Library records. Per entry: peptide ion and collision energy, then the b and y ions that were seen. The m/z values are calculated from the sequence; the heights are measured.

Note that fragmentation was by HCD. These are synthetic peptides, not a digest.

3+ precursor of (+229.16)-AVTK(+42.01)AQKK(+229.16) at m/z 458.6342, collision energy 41
301.207	32	b1+
376.276	100	y1+
400.276	59	b2+
501.323	35	b3+
504.371	46	y2+
632.429	13	y3+
671.429	29	b4+
703.466	23	y4+
742.466	12	b5+

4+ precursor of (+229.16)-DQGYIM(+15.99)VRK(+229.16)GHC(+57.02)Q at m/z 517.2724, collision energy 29
147.076	28	y1+
307.107	22	y2+
345.197	14	b1+
420.888	2	y8+++
458.583	8	y9+++
473.256	13	b2+
507.777	5	y6++
512.937	3	y10+++
530.277	94	b3+
531.945	4	y11+++
541.641	4	b10+++
557.311	20	y7++
587.327	100	b11+++
630.829	56	y8++
640.671	27	b12+++
687.371	49	y9++
693.341	47	b4+
768.902	7	y10++
797.413	6	y11++
806.425	4	b5+

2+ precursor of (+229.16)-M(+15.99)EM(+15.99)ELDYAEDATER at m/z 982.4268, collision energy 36
175.119	42	y1+
304.162	7	y2+
377.206	7	b1+
405.209	4	y3+
476.246	100	y4+
506.248	4	b2+
591.273	22	y5+
720.316	7	y6+
782.326	2	b4+
791.353	11	y7+
954.416	82	y8+
1010.437	7	b6+
1069.443	16	y9+
1182.527	16	y10+
1311.570	11	y11+

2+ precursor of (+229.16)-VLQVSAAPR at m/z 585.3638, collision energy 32
175.119	16	y1+
272.172	16	y2+
329.239	53	b1+
343.209	6	y3+
414.246	6	y4+
442.323	26	b2+
501.278	18	y5+
570.381	46	b3+
600.346	24	y6+
669.450	26	b4+
728.405	35	y7+
756.482	27	b5+
827.519	42	b6+
841.489	100	y8+
898.556	71	b7+
995.609	6	b8+